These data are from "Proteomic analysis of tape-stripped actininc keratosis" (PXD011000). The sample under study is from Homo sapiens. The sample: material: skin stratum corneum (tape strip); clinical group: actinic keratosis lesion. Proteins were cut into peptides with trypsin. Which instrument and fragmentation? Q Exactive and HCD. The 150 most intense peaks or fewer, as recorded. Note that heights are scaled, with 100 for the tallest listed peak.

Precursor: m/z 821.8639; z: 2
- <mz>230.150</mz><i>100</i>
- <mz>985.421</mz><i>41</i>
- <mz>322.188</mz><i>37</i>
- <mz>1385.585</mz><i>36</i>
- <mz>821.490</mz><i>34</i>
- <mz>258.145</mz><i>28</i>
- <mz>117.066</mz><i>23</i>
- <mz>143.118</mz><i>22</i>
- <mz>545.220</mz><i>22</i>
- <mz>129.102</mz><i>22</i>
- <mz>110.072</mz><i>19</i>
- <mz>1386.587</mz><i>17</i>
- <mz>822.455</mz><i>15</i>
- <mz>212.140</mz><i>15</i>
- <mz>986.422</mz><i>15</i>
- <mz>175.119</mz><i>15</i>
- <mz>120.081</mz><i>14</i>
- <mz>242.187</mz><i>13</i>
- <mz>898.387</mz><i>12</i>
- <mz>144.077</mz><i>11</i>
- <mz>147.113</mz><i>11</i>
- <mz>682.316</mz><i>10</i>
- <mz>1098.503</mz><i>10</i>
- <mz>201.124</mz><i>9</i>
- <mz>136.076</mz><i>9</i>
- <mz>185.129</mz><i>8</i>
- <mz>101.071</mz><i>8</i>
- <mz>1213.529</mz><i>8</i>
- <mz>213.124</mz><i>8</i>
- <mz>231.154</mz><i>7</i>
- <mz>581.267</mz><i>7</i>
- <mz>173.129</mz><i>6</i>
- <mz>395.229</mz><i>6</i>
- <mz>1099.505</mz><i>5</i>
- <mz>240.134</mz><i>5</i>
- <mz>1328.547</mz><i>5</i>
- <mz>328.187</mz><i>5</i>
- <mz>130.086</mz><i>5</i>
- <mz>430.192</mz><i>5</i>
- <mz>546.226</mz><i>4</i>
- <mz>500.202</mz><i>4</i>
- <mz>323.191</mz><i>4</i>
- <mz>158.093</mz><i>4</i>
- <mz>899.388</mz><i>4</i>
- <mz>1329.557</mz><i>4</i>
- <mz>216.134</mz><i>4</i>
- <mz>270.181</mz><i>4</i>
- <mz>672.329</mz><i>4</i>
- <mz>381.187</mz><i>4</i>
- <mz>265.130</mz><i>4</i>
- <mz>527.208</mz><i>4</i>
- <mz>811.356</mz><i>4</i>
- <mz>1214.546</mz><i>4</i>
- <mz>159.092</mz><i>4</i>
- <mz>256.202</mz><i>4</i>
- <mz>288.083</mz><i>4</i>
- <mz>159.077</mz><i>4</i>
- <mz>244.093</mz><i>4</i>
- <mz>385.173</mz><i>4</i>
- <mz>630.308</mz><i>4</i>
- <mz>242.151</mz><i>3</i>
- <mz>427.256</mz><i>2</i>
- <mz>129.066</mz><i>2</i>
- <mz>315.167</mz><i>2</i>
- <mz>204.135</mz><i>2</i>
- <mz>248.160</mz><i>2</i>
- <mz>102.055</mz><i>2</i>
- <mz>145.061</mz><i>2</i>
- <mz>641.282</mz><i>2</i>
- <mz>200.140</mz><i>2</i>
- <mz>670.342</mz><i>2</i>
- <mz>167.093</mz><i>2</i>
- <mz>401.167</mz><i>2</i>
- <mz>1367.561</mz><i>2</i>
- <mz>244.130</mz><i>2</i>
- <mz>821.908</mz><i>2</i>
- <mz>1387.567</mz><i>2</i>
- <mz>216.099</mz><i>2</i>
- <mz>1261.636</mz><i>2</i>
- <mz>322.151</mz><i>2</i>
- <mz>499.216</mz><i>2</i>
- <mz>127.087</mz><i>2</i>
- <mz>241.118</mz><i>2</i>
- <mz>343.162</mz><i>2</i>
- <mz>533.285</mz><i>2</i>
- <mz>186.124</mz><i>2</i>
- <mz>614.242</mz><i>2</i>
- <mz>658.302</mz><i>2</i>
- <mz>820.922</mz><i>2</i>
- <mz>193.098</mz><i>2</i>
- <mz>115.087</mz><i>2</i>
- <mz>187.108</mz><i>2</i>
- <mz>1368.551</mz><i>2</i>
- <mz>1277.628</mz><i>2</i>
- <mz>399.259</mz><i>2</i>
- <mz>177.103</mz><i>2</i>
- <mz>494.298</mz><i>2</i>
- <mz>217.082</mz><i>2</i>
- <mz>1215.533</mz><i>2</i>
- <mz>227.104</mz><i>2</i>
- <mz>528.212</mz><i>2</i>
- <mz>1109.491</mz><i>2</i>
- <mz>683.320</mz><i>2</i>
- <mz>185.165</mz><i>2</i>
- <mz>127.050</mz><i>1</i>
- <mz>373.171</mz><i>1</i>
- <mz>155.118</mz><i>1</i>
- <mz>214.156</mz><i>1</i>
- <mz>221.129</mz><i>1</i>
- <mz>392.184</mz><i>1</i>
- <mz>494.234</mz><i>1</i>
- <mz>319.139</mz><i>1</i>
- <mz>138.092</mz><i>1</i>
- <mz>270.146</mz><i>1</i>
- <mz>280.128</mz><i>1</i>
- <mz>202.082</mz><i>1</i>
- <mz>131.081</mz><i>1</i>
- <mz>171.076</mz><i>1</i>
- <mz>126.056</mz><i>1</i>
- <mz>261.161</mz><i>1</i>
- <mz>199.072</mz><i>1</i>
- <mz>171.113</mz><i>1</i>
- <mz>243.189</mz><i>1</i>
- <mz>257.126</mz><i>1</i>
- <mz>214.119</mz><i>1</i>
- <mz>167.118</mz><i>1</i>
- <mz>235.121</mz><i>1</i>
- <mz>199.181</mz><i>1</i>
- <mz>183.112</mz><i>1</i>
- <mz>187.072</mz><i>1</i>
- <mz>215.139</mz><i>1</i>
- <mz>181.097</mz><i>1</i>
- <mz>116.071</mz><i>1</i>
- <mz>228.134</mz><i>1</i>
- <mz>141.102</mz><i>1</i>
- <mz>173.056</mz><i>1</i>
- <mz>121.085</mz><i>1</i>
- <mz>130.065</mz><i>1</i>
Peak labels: 175.119 (y1); 322.188 (y2); 494.234 (y4); 581.267 (y5); 682.316 (y6); 811.356 (y7); 898.387 (y8); 985.421 (y9); 1098.503 (y10); 1213.529 (y11); 1328.547 (y12); 1385.585 (y13); 145.061 (b1); 258.145 (b2); 315.167 (b3); 430.192 (b4); 545.220 (b5); 658.302 (b6); 158.093 (y1-NH3); 1367.561 (y13-H2O); 240.134 (b2-H2O); 527.208 (b5-H2O); 117.066 (a1); 230.150 (a2); 630.308 (a6); 143.118 (internal-LG-CO); 171.113 (internal-LG); 173.056 (internal-GD); 173.129 (internal-IS-CO); 183.112 (internal-IS-H2O); 199.072 (internal-SE-H2O); 201.124 (internal-IS); 217.082 (internal-SE); 288.083 (internal-GDD); 401.167 (internal-LGDD); 102.055 (immonium E); 120.081 (immonium F); 121.085 (immonium F isotope); 231.154 (a2 isotope); 323.191 (y2 isotope); 528.212 (b5-H2O isotope); 546.226 (b5 isotope); 683.320 (y6 isotope); 899.388 (y8 isotope); 986.422 (y9 isotope); 1099.505 (y10 isotope); 1329.557 (y12 isotope); 1386.587 (y13 isotope)
Top hit: (cam)-SLGDDISSETSGDFR - 75%